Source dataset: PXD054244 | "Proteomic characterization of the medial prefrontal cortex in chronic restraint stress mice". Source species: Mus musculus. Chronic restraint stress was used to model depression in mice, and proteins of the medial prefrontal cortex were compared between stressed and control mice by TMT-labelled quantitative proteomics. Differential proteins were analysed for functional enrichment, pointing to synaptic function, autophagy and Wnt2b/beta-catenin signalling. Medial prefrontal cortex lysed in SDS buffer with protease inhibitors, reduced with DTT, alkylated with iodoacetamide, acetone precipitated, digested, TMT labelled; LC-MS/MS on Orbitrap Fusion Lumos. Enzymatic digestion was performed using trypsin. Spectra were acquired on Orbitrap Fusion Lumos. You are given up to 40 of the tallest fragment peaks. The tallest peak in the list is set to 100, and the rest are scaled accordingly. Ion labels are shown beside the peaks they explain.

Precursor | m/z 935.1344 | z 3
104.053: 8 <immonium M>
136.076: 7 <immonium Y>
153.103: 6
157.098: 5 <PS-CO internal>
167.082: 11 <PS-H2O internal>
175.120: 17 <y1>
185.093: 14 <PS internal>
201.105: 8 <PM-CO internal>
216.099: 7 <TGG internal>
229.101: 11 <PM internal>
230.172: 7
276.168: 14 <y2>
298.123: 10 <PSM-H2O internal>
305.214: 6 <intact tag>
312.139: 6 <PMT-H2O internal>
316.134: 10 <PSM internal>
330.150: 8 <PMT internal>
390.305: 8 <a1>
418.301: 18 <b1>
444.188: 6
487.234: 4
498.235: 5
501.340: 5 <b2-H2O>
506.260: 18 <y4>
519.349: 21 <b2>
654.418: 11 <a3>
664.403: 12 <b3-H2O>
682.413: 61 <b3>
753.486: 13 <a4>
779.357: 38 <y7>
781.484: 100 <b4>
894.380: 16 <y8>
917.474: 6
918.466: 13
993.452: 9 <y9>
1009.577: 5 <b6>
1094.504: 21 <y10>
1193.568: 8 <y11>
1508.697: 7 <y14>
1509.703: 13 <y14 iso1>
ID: [TMTpro]-ITYVPMTGGAPSMVTVDGTDTETR
P(correct): 99%
Modified residues: a TMTpro tag on the N-terminus
Elemental formula: C113[13C]7H196N28[15N]2O42S2
Precursor error: +2.6 ppm
Backbone bonds with an ion: 14 of 23
Source protein: Tenascin (Tnc, Q80YX1)
Taxon: Mus musculus
Measured neutral mass: 2802.381 Da
Order taken from the database: P5-M6, T7-A10, P11-M13, G18-D20, T21-E22